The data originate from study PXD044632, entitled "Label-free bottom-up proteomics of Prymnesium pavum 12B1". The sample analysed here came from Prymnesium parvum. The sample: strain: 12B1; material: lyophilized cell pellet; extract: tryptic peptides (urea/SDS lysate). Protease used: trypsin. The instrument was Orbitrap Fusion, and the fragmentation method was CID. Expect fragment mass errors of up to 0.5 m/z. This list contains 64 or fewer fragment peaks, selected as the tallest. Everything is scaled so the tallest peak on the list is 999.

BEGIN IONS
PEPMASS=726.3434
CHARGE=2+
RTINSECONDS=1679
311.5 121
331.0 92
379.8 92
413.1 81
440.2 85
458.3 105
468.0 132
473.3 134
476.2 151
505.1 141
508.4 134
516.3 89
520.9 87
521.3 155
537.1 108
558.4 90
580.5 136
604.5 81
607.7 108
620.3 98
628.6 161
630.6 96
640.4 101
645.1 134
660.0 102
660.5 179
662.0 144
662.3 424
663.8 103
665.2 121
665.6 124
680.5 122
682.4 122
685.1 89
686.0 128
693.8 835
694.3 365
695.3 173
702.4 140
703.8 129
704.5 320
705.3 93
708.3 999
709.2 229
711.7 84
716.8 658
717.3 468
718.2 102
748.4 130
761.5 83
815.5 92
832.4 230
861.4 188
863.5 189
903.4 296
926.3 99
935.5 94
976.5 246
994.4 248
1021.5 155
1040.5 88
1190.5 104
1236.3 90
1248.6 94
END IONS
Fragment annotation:
y5	476.2
y7	704.5
y8	832.4
y9	903.4
y10	1040.5
y10^2	520.9
b7	620.3
b8	748.4
b9	861.4
b10	976.5
b13	1248.6
a6	521.3
precursor-H2O^2	717.3
Potential peptides: {"[Gln->pyro-Glu]-QAGATHAQLDNSAGK": "99%"}
PTMs: cyclisation to pyroglutamate on the N-terminus
Monoisotopic mass: 1450.6801 Da
Bonds covered: 7 of 14
Protein match: Fibronectin type-III domain-containing protein (AB1Y20_018294, A0AB34JN21)
Position in protein: 201-215
Organism: Prymnesium parvum
Order taken from the database: Q1-T5, N11-A13, G14-K15